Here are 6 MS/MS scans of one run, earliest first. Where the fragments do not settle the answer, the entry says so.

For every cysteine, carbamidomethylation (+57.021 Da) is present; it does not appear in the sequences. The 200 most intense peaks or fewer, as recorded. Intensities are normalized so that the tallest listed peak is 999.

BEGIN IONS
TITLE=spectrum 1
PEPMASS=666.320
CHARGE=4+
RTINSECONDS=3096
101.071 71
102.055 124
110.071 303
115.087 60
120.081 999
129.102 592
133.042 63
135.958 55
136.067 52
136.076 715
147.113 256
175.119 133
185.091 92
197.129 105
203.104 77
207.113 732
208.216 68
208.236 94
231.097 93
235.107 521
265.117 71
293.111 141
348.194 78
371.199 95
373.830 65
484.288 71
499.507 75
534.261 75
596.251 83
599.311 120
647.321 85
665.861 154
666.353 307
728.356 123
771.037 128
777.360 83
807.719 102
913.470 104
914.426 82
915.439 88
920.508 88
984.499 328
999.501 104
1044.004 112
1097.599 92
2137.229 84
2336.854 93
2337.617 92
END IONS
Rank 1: M(+15.99)DPVHYPSLADKYESALEDLHSK via the M+1 peak
Chance of being right: 0.75
Other possibilities: MDP(+15.99)VHYPSLADKYESALEDLHSK via the M+1 peak, 0.15
Protein match: Aldehyde oxidase (AOX1, Q06278)
Annotated peaks for the first candidate: y1 +K 147.113 | y3 +HS 371.199 | y4 +L 484.288 | y5 +D 599.311 | y6 +E 728.356 | y9 +SAL 999.501 | b5 596.251 | y1-H2O 129.102 | Imm-E 102.055 | Imm-H 110.071 | Imm-Y 136.076

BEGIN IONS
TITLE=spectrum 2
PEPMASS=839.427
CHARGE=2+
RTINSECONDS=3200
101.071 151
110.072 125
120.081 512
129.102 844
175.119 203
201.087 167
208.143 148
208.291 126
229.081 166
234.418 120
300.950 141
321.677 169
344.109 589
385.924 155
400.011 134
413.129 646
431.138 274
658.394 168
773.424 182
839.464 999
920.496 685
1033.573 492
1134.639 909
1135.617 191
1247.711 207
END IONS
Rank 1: (+42.01)-DADSITLFDVQQKR
Chance of being right: 0.85
Other possibilities: none
Elemental formula: C72H116N20O26
Monoisotopic mass: 1676.8370 Da
Protein match: Coatomer subunit alpha (COPA, P53621)
Annotated peaks: y1 +R 175.119 | y5 658.394 | y6 +D 773.424 | y7 +F 920.496 | y8 +L 1033.573 | y9 +T 1134.639 | y10 +I 1247.711 | b2 +(+42.01)-DA 229.081 | b3 +D 344.109 | b4 +S 431.138 | b4-H2O 413.129 | a2 201.087 | Imm-Q 101.071 | Imm-F 120.081

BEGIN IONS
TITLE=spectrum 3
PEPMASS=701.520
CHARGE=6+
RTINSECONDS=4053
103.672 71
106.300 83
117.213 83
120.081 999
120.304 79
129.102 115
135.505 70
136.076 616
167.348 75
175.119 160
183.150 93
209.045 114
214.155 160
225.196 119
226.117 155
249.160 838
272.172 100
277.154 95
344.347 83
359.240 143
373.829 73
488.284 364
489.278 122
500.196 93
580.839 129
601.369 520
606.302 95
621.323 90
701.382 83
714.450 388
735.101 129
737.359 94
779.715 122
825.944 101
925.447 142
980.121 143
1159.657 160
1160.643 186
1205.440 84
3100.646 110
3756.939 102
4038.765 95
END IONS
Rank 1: YIPQQDALEDKIVEFHHNHIGQTPAESDFQLLEIAR via the M+2 peak
Chance of being right: 0.25
Other possibilities: YIPQQDALEDKIVEFHHN(+0.98)HIGQTPAESDFQLLEIAR via the M+1 peak, 0.20; YIPQQDALEDKIVEFHHNHIGQ(+0.98)TPAESDFQLLEIAR via the M+1 peak, 0.05
Annotated peaks for the first candidate: y1 +R 175.119 | y3 +IA 359.240 | y4 +E 488.284 | y5 +L 601.369 | y6 +L 714.450 | b2 +YI 277.154 | a2 249.160 | int(PQ) 226.117 | int(PAESD) 500.196 | Imm-F 120.081 | Imm-Y 136.076

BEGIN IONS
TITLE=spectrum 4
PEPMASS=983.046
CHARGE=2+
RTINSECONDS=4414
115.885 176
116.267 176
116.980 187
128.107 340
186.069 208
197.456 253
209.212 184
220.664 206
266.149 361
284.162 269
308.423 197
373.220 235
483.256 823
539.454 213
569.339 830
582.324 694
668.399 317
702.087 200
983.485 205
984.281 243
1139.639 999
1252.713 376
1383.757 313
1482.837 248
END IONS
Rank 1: (+42.01)-LQQAVMLGALTEVPVPTR
Chance of being right: 0.35
Other possibilities: none
Annotated peaks: y3 +PTR 373.220 | y5 +PV 569.339 | y6 +V 668.399 | y11 1139.639 | y12 +L 1252.713 | y13 +M 1383.757 | y14 +V 1482.837 | b2 +(+42.01)-LQ 284.162 | b4 +QA 483.256 | b5 +V 582.324 | b2-H2O 266.149 | a1 128.107

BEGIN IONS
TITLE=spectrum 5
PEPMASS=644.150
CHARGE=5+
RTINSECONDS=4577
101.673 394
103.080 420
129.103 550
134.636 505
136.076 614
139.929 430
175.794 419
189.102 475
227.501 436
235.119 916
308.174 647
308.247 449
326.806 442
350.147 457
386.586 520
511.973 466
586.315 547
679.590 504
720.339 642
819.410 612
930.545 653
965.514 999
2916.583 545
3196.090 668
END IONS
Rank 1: VHAPWEVLCTYAEIMHIKLPLKPNDLK via the M+1 peak
Chance of being right: 0.60
Other possibilities: none
Annotated peaks: y5 586.315 | y16 2+ 930.545 | b3 +VHA 308.174 | b6 +PWE 720.339 | b7 +V 819.410 | y1-H2O 129.103 | Imm-Y 136.076

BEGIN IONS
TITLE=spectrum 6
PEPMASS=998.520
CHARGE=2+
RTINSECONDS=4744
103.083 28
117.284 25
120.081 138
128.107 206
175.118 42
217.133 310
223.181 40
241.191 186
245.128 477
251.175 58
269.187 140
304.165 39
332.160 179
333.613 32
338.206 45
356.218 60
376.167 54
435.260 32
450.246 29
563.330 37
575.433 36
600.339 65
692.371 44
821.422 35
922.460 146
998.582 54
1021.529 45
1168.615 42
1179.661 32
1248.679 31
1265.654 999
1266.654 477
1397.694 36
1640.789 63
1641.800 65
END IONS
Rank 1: (+42.01)-LLSPFMPFVTEELFQR
Chance of being right: 0.85
Other possibilities: none
Elemental formula: C95H142N20O25S
Monoisotopic mass: 1995.0176 Da
Protein match: Valine--tRNA ligase (VARS1, P26640)
Annotated peaks: y1 +R 175.118 | y3 +FQ 450.246 | y4 +L 563.330 | y5 +E 692.371 | y6 +E 821.422 | y7 +T 922.460 | y8 +V 1021.529 | y9 +F 1168.615 | y10 +P 1265.654 | b2 +(+42.01)-LL 269.187 | b3 +S 356.218 | b5 +PF 600.339 | b2-H2O 251.175 | b3-H2O 338.206 | b4-H2O 435.260 | a1 128.107 | a2 241.191 | int(PF-CO) 217.133 | int(PF) 245.128 | int(SPF) 332.160 | int(PFM) 376.167 | Imm-F 120.081 | y10 isotope 1266.654

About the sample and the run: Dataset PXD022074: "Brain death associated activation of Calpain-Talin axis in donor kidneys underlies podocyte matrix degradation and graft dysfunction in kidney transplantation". Sample organism: Homo sapiens. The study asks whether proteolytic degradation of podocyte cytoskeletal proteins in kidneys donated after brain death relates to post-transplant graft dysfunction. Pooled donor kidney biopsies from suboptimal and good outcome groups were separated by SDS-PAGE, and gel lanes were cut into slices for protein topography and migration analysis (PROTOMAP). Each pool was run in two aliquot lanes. Digestion was done with trypsin. MS instrument: Q Exactive HF.